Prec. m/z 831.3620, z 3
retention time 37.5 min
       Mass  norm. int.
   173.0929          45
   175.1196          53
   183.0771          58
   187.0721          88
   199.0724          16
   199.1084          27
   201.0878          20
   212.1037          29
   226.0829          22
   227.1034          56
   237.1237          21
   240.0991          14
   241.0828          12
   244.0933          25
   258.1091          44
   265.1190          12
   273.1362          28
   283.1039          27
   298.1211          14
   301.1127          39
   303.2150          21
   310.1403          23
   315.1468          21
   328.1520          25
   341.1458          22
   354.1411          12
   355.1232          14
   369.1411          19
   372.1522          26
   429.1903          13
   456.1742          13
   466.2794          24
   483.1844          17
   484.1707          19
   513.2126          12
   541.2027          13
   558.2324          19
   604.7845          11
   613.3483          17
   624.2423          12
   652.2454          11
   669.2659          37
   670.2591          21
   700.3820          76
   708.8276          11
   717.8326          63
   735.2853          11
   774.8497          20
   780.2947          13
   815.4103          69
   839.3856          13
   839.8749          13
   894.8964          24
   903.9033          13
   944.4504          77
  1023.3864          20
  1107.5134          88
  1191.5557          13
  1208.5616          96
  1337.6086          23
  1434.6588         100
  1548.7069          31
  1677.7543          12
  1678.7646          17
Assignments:
  1434.6588 y11
  1208.5616 y9
  187.0721 int. GE
  1107.5134 y8
  944.4504 y7
  700.3820 y5
  815.4103 y6
  717.8326 y11^2
  183.0771 b2-H2O
  227.1034 int. PE
  175.1196 y1
  173.0929 a2
  258.1091 b3
  301.1127 int. GEN
  669.2659 b6-H2O
  1548.7069 y12
  212.1037 int. NP
  199.1084 int. PE-CO
  283.1039 int. GEN-H2O
  372.1522 int. QEN
  244.0933 int. EN
  328.1520 int. PET
  466.2794 y3
  894.8964 y14-NH3^2
  1337.6086 y10
  310.1403 int. PET-H2O
  341.1458 int. ENP
  226.0829 int. EN-H2O
  315.1468 int. WQ
  303.2150 y2
  237.1237 int. TY-CO
  774.8497 y12^2
  201.0878 b2
  369.1411 b4-H2O
  558.2324 int. ENWQ
  484.1707 b5-NH3
  483.1844 b5-H2O
  1678.7646 y13 M+1
  613.3483 y4
  240.0991 b3-H2O
  429.1903 int. NWQ
  1677.7543 y13
  354.1411 int. QEN-H2O
  265.1190 int. TY
  735.2853 int. PETYED
  708.8276 y11-H2O^2
  604.7845 y9^2
Proposed sequence: EAGENWQENPETYEDSFYKR
Posterior probability: 0.99
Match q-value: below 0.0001 | Protein's organism: Homo sapiens | Observed mass: 2491.064 Da

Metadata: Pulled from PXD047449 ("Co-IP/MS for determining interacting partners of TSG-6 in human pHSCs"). Species: Homo sapiens. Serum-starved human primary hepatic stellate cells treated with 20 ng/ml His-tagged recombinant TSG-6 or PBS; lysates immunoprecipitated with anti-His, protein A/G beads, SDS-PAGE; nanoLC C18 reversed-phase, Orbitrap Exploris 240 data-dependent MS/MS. Conditions of this sample: material: primary hepatic stellate cells; treatment: vehicle (PBS); time: 1 h; extract: anti-His tag co-immunoprecipitation. Protease used: trypsin. These are HCD spectra.